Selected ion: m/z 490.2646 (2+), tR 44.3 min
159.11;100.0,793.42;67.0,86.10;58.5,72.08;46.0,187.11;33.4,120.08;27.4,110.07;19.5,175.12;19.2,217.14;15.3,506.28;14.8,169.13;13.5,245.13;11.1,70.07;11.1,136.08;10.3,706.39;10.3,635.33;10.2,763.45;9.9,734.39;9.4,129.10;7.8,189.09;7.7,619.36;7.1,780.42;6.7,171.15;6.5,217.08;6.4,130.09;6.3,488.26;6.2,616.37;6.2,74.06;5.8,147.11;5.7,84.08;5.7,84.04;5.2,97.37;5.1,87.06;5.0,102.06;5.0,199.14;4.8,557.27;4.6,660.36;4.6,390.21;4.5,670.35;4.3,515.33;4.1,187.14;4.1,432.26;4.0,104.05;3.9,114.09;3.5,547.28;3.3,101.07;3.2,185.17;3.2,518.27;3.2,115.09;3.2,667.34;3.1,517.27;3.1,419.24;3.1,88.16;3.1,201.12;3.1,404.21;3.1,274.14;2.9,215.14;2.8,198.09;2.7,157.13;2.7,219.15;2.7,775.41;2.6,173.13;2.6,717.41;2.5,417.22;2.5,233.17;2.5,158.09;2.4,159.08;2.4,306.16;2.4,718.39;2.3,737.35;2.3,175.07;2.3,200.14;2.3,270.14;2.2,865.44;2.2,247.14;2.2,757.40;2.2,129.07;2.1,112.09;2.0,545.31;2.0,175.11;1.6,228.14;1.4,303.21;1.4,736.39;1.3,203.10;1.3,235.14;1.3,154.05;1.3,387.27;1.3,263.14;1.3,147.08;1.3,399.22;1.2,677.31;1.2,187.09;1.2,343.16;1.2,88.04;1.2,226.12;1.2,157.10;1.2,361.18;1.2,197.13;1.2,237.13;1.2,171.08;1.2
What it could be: {"SVSSLSLMR": "high"}
Precursor mass error: -2.2 ppm | Share of listed intensity explained: 55% | Bonds covered: 7 of 8 | Source protein: Glutathione import ATP-binding protein GsiA (Pden_0609, A1AZM7) | Position in protein: 51-59 | Observed mass: 978.515 Da | Order taken from the database: S1-V2
Assignments: {"immonium V": 72.08, "immonium L/I": 86.10, "immonium M": 104.05, "immonium R-NH3": 112.09, "int SS-CO": 147.08, "y1-NH3": 158.09, "a2": 159.11, "int SL-CO": 173.13, "int SS": 175.07, "y1": 175.12, "b2": 187.11, "int SL": 201.12, "int LM-CO": 217.14, "int LM": 245.13, "b3": 274.14, "y2": 306.16, "b4-H2O": 343.16, "y3": 419.24, "y4": 506.28, "y5": 619.36, "y6": 706.39, "y7-H2O": 775.41, "y7": 793.42}

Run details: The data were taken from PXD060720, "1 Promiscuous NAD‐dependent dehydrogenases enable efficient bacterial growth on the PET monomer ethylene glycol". Sample source (organism): Paracoccus denitrificans SD1. Sample conditions: material: cells. The proteins were cleaved with trypsin. MS2 spectra: HCD, acquired on Orbitrap Exploris 480.